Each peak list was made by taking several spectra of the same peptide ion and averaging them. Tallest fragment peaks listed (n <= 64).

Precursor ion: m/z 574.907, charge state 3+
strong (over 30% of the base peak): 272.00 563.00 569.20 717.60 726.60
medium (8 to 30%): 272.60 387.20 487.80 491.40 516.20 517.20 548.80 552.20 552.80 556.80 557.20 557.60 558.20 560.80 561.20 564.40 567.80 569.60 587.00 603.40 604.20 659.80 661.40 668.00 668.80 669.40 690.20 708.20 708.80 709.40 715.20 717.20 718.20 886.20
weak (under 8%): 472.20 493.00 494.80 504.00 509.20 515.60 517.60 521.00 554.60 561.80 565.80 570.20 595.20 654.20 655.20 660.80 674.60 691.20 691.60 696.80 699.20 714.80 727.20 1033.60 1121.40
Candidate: YMSGFGNEFSSEDPR
Assignment confidence: 99%
Mods: none | Explained intensity: 27% | Stretches of unproven order: Y1-M2, S3-E8, P14-R15
Marked peaks: y2 (272.00); y3 (387.20); y4 (516.20); y5 (603.40); y6 (690.20); y13^2 (715.20); b8 (886.20); b9^2 (517.20); b12^2 (668.80); b13^2 (726.60); b11-18^2 (595.20); b12-18^2 (659.80); b13-18^2 (717.60); y6 isotope (691.20)

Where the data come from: The sample derives from Danio rerio. Fragmentation by CID. Expect fragment mass errors of up to 0.5 m/z.